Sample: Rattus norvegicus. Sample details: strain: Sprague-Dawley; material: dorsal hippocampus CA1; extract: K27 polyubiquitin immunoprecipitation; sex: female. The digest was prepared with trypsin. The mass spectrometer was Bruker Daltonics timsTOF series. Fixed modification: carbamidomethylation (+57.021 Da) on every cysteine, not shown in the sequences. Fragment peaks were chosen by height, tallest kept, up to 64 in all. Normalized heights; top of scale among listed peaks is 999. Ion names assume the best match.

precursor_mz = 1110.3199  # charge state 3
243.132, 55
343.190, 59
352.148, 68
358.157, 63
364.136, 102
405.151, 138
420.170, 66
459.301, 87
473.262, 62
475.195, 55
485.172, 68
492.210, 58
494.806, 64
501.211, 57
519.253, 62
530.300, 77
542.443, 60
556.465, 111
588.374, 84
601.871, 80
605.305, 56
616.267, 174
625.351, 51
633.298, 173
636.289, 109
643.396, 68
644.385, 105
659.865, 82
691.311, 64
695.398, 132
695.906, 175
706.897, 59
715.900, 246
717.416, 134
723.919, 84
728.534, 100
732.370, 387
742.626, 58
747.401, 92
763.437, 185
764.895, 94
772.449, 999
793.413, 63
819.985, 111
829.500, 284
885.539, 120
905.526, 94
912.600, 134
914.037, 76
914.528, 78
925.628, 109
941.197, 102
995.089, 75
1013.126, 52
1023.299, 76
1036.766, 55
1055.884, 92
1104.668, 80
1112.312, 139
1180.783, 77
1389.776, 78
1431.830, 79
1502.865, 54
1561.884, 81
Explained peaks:
530.300,y(5)
643.396,y(6) +L
1389.776,y(12)
695.398,y(12)++
1502.865,y(13) +I
633.298,b(7)
732.370,b(8) +V
616.267,b(7)-NH3
605.305,a(7)
695.906,y(12)++ iso1
Ranked matches:
* NGGGAYLVPYLVLLIIIGIPLFFLELAVGQR	60%
Precursor neutral mass: 3327.938 Da